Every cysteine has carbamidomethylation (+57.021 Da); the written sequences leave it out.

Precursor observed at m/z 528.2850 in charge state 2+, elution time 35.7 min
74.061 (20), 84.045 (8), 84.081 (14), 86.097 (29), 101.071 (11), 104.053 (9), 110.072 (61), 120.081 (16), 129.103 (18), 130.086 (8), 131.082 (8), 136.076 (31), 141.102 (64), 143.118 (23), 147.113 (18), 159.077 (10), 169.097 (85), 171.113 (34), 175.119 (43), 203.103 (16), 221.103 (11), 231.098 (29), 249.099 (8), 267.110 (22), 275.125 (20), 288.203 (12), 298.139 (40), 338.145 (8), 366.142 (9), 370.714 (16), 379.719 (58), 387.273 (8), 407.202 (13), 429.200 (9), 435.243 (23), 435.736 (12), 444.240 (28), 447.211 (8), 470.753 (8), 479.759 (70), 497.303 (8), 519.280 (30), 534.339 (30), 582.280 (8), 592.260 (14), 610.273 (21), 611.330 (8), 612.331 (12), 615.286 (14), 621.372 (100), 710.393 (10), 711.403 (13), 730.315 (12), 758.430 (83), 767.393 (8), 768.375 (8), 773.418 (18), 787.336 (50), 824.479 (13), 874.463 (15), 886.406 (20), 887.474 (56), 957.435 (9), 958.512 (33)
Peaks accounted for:
y1 +R: 175.119
y2 +L: 288.203
y3 +V: 387.273
y4 +F: 534.339
y5 +S: 621.372
y6 +H: 758.430
y6++: 379.719
y7 +E: 887.474
y7++: 444.240
y8 +A: 958.512
y8++: 479.759
b2 +PA: 169.097
b3 +E: 298.139
b7: 768.375
y6-H2O++: 370.714
y8-H2O++: 470.753
a2: 141.102
precursor-H2O++: 519.280
int EH-H2O: 249.099
int EH: 267.110
int AEH: 338.145
imm. E-H2O: 84.045
imm. L/I: 86.097
imm. H: 110.072
imm. F: 120.081
Candidates:
* PAEHSFVLR [99%]
Modifications: none
Explained intensity: 60%
Bond coverage: 8 of 8
Residues whose order the peaks leave open: none

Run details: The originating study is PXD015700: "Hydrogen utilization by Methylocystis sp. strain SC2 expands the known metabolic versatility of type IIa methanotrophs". The material is from Methylocystis hydrogenophila. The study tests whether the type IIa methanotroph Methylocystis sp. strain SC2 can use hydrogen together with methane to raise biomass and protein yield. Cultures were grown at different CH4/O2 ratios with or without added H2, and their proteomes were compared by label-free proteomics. Sample conditions: strain: SC2; material: cells. enzyme=trypsin. MS used: Q Exactive.